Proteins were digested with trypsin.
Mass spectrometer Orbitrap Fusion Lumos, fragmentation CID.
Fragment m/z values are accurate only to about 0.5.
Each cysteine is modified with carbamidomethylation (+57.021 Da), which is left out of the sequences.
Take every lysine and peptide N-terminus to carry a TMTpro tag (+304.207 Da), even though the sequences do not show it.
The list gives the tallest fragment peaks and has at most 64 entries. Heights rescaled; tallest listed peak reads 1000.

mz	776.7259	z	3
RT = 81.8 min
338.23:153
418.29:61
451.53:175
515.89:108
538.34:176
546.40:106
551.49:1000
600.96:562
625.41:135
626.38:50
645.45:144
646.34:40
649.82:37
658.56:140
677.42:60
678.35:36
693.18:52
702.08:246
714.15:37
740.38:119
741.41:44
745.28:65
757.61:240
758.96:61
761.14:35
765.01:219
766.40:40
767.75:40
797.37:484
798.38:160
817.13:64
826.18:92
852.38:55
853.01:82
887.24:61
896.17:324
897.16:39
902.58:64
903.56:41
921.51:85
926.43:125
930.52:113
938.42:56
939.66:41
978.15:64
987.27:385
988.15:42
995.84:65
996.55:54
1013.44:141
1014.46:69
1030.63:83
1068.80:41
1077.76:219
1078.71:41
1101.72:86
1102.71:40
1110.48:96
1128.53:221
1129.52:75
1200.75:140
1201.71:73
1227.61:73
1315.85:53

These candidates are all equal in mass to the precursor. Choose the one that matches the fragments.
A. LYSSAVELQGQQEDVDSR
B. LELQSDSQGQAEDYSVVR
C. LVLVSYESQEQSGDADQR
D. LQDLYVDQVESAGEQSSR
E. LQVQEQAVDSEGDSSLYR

Option E.

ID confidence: 99%
Annotation: 338.23 -> y2; 418.29 -> b1; 515.89 -> b6²⁺; 538.34 -> y4; 546.40 -> b2; 551.49 -> b7²⁺; 600.96 -> b8²⁺; 625.41 -> y5; 626.38 -> y5+i; 645.45 -> b3; 646.34 -> b3+i; 658.56 -> b9²⁺; 702.08 -> b10²⁺; 740.38 -> y6; 741.41 -> y6+i; 757.61 -> b11-H2O²⁺; 766.40 -> b11²⁺; 797.37 -> y7; 798.38 -> y7+i; 852.38 -> b13²⁺; 896.17 -> b14²⁺; 902.58 -> b5; 903.56 -> b5+i; 926.43 -> y8; 930.52 -> b15-H2O²⁺; 987.27 -> b16-H2O²⁺; 1013.44 -> y9; 1014.46 -> y9+i; 1030.63 -> b6; 1077.76 -> b17²⁺; 1101.72 -> b7; 1102.71 -> b7+i; 1110.48 -> y10-H2O; 1128.53 -> y10; 1129.52 -> y10+i; 1200.75 -> b8; 1201.71 -> b8+i; 1227.61 -> y11; 1315.85 -> b9